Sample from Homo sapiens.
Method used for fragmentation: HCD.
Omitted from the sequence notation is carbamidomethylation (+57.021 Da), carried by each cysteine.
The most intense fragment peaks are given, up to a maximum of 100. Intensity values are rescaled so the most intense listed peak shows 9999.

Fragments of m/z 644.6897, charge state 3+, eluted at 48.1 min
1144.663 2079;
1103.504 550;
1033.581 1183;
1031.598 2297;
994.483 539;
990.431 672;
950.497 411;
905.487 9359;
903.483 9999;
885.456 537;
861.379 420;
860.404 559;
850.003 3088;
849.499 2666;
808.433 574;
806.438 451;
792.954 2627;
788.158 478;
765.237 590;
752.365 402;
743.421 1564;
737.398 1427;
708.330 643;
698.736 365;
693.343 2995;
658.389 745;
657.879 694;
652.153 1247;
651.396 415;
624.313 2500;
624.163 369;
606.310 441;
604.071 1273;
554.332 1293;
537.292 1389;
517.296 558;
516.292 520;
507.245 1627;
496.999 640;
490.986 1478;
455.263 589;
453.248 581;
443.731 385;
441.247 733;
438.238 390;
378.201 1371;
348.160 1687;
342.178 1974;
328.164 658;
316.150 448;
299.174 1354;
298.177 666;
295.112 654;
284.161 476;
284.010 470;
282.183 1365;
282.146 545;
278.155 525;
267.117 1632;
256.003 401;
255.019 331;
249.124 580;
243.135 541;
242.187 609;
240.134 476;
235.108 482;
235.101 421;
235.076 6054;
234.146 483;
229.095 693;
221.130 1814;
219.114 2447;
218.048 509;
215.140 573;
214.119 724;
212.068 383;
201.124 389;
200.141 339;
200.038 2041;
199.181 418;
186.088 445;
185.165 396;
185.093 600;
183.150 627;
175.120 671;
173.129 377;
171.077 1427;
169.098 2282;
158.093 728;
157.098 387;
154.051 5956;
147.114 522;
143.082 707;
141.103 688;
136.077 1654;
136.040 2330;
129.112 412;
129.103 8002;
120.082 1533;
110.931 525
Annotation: 147.114 [y1], 234.146 [y2], 378.201 [y4], 507.245 [y5], 606.310 [y6], 693.343 [y7], 903.483 [y9], 516.292 [y10^2], 1144.663 [y11], 743.421 [y14^2], 792.954 [y15^2], 849.499 [y16^2], 235.076 [b2], 348.160 [b3], 129.103 [y1-18], 443.731 [y9-17^2], 171.077 [b2-64], 284.161 [b3-64], 298.177 [int(PIS)], 316.150 [int(SVE)], 328.164 [int(VNN)], 342.178 [int(NNL)], 441.247 [int(IVNN)], 455.263 [int(NNLL)], 850.003 [y16^2+i]
Matches:
1. SM[Oxidation]IVNNLLKPISVEGSSK (very high)
Chemical formula: C83H146N22O28S
Theoretical neutral mass: 1931.0398 Da
Precursor error: +3.9 ppm
Backbone bonds with an ion: 12 of 17
Species: Homo sapiens
Measured neutral mass: 1931.047 Da
Order taken from the database: S1-M2, N5-L7, P10-I11, G15-S16